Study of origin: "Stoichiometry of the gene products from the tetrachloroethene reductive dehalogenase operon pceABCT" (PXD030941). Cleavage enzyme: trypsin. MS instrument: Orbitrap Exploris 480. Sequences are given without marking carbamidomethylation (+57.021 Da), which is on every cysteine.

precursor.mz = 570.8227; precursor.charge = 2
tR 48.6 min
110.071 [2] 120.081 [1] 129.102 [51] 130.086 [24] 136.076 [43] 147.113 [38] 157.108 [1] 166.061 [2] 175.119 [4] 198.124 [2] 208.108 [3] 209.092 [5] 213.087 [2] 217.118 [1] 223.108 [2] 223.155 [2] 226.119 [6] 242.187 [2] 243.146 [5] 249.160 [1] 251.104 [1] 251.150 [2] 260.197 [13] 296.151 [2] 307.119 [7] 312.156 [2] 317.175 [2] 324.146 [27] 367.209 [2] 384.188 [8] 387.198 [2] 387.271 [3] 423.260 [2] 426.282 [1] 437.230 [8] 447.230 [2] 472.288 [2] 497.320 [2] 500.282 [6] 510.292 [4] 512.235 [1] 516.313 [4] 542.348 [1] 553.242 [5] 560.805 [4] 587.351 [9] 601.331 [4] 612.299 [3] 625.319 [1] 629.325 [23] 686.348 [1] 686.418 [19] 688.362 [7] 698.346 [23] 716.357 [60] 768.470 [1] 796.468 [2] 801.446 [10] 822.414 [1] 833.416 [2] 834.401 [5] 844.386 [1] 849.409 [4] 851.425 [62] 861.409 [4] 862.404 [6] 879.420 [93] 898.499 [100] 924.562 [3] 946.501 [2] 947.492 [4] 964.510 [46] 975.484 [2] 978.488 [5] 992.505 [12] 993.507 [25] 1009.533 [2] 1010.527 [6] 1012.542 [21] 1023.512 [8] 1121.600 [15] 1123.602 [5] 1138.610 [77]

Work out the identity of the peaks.
175.119,y1 +R
387.271,y3 +LV
516.313,y4 +E
587.351,y5 +A
686.418,y6 +V
801.446,y7 +D
898.499,y8 +P
1012.542,y9 +N
243.146,b2 +KN
157.108,y1-18
226.119,b2-17

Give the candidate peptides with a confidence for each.
#1 KNPDVAELVR	99%
Likely interfering peptide: RETLESYIK, charge 2, m/z 569.81; its peaks: y1 147.113, y2 260.197, b3 387.198, y3 423.260, b4 500.282, y4 510.292, b5 629.325, b6 716.357, b7 879.420, b8 992.505